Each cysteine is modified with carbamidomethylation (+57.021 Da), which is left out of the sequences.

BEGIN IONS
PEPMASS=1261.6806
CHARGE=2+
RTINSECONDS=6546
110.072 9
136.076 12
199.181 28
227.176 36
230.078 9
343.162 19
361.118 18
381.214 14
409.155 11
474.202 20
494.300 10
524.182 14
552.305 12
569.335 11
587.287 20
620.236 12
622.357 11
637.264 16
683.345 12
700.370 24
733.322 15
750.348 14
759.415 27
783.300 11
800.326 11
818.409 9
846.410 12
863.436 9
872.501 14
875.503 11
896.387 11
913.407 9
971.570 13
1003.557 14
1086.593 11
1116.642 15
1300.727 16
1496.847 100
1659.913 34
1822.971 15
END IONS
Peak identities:
110.072,imm(H)
136.076,imm(Y)
199.181,a2
227.176,b2
230.078,int DN
343.162,int IDN
361.118,int DNM
381.214,y3
409.155,int NMY
474.202,int IDNM
494.300,y4
524.182,int DNMY
552.305,b5-NH3
569.335,b5
622.357,y5
683.345,b6-NH3
700.370,b6
759.415,y6
846.410,b7-NH3
863.436,b7
872.501,y7
971.570,y8
1086.593,y9
1300.727,y11
1496.847,y13
1659.913,y14
1822.971,y15
Top candidate: IIIDNMYYPVTLDVLHQIFSK
Reliability: 99%
Modifications: none
Molecular formula: C119H184N26O32S
Monoisotopic mass: 2521.3291 Da
Protein match: Polypyrimidine tract-binding protein 2 (PTBP2, Q9UKA9)
Residues: 183-203
Species: Homo sapiens
Measured neutral mass: 2521.347 Da

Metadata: The sample was obtained from Homo sapiens. Sample details: material: cultured cells; method: SILAC triplex (light, medium, heavy), Q Exactive HCD DDA; mixed cell types: embryonic stem cells, embryonic stem cell-derived MSC, bone marrow-derived MSC; extract: nuclear protein fraction; fraction: 4. The digesting enzyme was trypsin. The method of fragmentation was HCD.